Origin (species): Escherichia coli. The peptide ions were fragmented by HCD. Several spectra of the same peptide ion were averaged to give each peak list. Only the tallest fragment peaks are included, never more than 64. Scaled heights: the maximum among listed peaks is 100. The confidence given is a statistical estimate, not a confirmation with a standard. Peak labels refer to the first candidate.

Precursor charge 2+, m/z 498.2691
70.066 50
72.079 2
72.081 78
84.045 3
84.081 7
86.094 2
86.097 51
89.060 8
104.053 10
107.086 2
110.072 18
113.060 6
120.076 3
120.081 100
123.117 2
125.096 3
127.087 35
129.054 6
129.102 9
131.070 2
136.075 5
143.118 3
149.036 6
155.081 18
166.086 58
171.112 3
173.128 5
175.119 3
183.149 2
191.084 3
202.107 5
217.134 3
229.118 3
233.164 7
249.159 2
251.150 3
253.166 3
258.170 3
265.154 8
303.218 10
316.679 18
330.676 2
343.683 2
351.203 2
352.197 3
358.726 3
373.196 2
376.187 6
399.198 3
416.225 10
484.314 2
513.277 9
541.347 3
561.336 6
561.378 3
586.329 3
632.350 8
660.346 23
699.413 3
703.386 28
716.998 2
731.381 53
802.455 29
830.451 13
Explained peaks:
y(1)+: 166.086
y(2)+: 265.154
b(4)+: 513.277
b(5)+: 660.346
b(5)++: 330.676
b(6)+: 731.381
b(7)+: 830.451
b(2)-NH3+: 253.166
a(5)+: 632.350
a(6)+: 703.386
a(7)+: 802.455
int. AV-CO: 143.118
int. AV: 171.112
immonium V: 72.081
immonium E-H2O: 84.045
immonium L/I: 86.097
immonium F: 120.081
Call: LRENFAVF, almost certain, 98%
PTMs: none | Elemental formula: C47H70N12O12 | Theoretical neutral mass: 994.5236 Da | Intensity explained: 60% | Source protein: Mannonate dehydratase (uxuA, P24215) | Protein's organism: Escherichia coli